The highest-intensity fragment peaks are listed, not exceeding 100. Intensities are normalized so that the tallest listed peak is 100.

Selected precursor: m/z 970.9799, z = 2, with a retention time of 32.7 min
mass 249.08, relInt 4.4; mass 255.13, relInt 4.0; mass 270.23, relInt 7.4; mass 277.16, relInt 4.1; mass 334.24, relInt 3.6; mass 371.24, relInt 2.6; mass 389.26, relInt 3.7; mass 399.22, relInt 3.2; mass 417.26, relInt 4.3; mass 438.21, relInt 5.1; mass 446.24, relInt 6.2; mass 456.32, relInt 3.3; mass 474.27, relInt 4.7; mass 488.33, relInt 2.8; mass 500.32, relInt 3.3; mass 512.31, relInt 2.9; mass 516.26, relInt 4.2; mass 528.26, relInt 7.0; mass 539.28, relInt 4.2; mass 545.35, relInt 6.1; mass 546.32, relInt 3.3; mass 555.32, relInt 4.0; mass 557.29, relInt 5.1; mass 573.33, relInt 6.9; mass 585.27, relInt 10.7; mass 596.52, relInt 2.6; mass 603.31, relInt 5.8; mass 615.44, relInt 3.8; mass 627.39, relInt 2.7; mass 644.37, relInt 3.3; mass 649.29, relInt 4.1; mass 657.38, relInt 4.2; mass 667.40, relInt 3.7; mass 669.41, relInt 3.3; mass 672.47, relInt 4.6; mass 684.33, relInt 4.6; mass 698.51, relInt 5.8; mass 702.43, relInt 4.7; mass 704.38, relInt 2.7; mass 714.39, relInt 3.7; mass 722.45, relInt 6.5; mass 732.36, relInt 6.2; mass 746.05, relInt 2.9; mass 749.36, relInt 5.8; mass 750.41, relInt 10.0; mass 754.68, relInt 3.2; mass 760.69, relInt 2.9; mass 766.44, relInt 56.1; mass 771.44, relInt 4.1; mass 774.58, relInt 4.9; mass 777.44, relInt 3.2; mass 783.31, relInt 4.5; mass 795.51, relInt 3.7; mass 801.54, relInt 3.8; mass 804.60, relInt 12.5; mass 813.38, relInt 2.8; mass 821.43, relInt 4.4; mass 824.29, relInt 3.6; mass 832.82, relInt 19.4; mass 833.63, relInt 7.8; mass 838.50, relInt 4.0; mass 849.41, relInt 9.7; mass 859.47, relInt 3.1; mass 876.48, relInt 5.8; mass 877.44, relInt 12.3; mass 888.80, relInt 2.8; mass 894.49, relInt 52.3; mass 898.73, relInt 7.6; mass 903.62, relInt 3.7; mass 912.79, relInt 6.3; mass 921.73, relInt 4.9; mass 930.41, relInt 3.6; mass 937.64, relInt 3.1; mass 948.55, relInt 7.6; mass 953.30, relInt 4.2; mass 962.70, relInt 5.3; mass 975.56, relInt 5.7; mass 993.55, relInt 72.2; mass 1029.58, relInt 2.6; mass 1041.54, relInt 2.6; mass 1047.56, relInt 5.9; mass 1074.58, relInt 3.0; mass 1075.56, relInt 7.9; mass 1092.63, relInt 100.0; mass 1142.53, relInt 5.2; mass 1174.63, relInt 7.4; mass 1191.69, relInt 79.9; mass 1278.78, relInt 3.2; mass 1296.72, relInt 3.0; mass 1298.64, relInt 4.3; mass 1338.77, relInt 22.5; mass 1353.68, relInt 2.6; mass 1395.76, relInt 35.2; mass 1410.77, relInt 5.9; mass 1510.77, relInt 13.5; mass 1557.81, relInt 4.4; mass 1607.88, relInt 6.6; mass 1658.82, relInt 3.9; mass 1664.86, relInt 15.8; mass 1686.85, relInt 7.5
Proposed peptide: FEGPDGFVVVQPREEHV
Estimated confidence: secure
PTMs: none
Elemental formula: C88H129N23O27
Monoisotopic mass: 1939.9428 Da
Error: +1.2 ppm
Share of listed intensity explained: 73%
Peak labels: y2 at 255.13, y5 at 669.41, y6 at 766.44, y7 at 894.49, y8 at 993.55, y9 at 1092.63, y10 at 1191.69, y11 at 1338.77, y12 at 1395.76, y13 at 1510.77, y14 at 1607.88, y14²⁺ at 804.60, y15 at 1664.86, y15²⁺ at 832.82, b2 at 277.16, b3 at 334.24, b6 at 603.31, b7 at 750.41, b8 at 849.41, b9 at 948.55, b10 at 1047.56, b14 at 1557.81, b15 at 1686.85, y6-NH3 at 749.36, y7-H2O at 876.48, y7-NH3 at 877.44, y8-H2O at 975.56, y9-H2O at 1074.58, y9-NH3 at 1075.56, y10-NH3 at 1174.63, b5-H2O at 528.26, b6-H2O at 585.27, b7-H2O at 732.36, b9-H2O at 930.41, b10-H2O at 1029.58, b13-H2O at 1410.77, a2 at 249.08, a7 at 722.45, a8 at 821.43, a15 at 1658.82

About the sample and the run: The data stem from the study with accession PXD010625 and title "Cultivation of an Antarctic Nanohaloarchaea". Experimental condition: run type: fraction series; organism: Candidatus Nanohaloarchaeum antarcticus with Halorubrum lacusprofundi (enrichment co-culture); material: cells (whole cell protein extract); extract: SDS-PAGE gel slice, in-gel trypsin digest; fraction: gel slice below 52 kDa. The peptides come from proteins digested with trypsin. Measurements were performed with Orbitrap Fusion Lumos as the instrument. MS2 resolution: low (0.5 m/z tolerance).